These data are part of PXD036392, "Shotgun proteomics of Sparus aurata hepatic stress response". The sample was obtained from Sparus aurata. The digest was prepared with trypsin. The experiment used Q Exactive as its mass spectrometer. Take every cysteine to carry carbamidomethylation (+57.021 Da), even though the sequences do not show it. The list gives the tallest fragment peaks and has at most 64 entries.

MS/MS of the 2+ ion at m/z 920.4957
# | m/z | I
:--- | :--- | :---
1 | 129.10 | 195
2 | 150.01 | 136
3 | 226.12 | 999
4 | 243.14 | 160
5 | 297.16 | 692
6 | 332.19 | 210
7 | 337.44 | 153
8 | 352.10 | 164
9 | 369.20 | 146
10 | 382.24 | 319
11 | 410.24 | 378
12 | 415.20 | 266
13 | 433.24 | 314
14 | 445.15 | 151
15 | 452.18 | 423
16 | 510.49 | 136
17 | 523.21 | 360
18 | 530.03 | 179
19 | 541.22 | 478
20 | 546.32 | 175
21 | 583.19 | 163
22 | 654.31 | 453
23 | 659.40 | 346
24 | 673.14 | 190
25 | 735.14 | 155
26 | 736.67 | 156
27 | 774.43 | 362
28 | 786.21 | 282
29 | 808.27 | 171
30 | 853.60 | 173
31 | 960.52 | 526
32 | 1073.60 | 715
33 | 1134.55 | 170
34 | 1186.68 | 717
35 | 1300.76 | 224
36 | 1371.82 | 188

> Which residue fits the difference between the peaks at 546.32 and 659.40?
Here the gap is 113.08, a match for leucine or isoleucine (L/I) with its residue mass of 113.08.

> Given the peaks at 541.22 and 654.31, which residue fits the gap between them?
Observed 113.09, residue mass 113.08, matched to leucine or isoleucine (L/I).

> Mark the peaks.
y3 +GQK at 332.19 | y4 +T at 433.24 | y5 +L at 546.32 | y6 +I at 659.40 | y7 +D at 774.43 | y8 +W at 960.52 | y9 +I at 1073.60 | y10 +I at 1186.68 | b5 at 541.22 | b6 +I at 654.31 | y1-H2O at 129.10 | b4-H2O at 452.18 | b5-H2O at 523.21 | int(PQ) at 226.12 | int(PQA) at 297.16 | int(PQAI) at 410.24 | int(IWD) at 415.20

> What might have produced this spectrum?
EDPQAIIIWDILTGQK
Match probability: 99%

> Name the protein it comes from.
Eukaryotic translation initiation factor 3 subunit B (EIF3B, A0A671UUP7), residues 280 to 295.

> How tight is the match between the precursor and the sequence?
Calculated m/z: 920.4962; error: -0.5 ppm.

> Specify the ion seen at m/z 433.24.
m/z 433.24, ion y4, the last 4 residues (TGQK), charge 1+.